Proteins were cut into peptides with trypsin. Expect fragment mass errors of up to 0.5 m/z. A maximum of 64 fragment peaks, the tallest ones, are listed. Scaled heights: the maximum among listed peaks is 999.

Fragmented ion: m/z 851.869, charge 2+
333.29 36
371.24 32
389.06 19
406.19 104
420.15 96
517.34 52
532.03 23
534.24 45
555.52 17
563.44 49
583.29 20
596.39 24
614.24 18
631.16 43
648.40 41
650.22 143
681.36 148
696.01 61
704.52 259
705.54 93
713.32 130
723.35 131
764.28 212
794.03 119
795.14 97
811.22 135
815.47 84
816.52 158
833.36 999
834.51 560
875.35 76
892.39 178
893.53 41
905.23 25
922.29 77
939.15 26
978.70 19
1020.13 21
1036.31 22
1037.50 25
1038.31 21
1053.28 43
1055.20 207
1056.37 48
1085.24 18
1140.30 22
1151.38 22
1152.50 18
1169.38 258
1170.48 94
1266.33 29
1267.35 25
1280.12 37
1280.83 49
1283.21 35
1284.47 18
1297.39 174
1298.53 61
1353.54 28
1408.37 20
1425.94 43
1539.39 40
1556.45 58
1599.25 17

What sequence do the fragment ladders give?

The 2+ precursor at m/z 851.869 corresponds to a neutral mass of 1701.723 Da.

y ions in order from the C-terminus, measured from water plus a proton (19.018):
y? 333.29: +314.27 = a gap, perhaps K/Q + W
y? 420.15: +86.86 = S
y? 563.44: +143.29 = a gap, not read here
y? 650.22: +86.78 = S
y? 764.28: +114.06 = N
y? 892.39: +128.11 = K/Q
y? 1055.20: +162.81 = Y
y? 1169.38: +114.18 = N
y? 1297.39: +128.01 = K/Q
Final y -> MH+: 405.34 = a gap, not read here

Stepping through the b ions from the N-terminus, beginning from a proton (1.007):
b? 406.19: +405.18 = a gap, not read here
b? 534.24: +128.05 = K/Q
b? 648.40: +114.16 = N
b? 811.22: +162.82 = Y
b? 939.15: +127.93 = K/Q
b? 1053.28: +114.13 = N
b? 1140.30: +87.02 = S
b? 1556.45: +416.15 = a gap, not read here
Taking water and the last b ion from MH+ leaves 128.27 = K/Q

From b 1556.45, y 333.29 and the neutral mass: 186.00 = a gap, perhaps W, or A + D, or E + G, or S + V

These singly charged ions give only part of the sequence: (405.18 Da)(K/Q)NY(K/Q)NS(143.29 Da)S(186.00 Da)(K/Q).

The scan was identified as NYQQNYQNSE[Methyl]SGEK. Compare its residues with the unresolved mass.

405.18 = NYQ (calculated 405.165)
143.29 = E[Methyl] (calculated 143.058)
186.00 = GE (calculated 186.064)
The peptide's calculated mass is 1701.723 Da.

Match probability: 0.90
What each peak is: [(333.29, "y3"), (389.06, "b3-NH3"), (406.19, "b3"), (420.15, "y4"), (534.24, "b4"), (563.44, "y5"), (631.16, "b5-NH3"), (648.40, "b5"), (650.22, "y6"), (704.52, "y12-H2O(2+)"), (713.32, "y12(2+)"), (764.28, "y7"), (811.22, "b6"), (875.35, "y8-NH3"), (892.39, "y8"), (893.53, "y8 M+1"), (922.29, "b7-NH3"), (939.15, "b7"), (1036.31, "b8-NH3"), (1037.50, "y9-H2O"), (1053.28, "b8"), (1055.20, "y9"), (1056.37, "y9 M+1"), (1140.30, "b9"), (1151.38, "y10-H2O"), (1169.38, "y10"), (1170.48, "y10 M+1"), (1266.33, "b10-NH3"), (1267.35, "b10-NH3 M+1"), (1297.39, "y11"), (1298.53, "y11 M+1"), (1353.54, "b11-NH3"), (1539.39, "b13-NH3"), (1556.45, "b13")]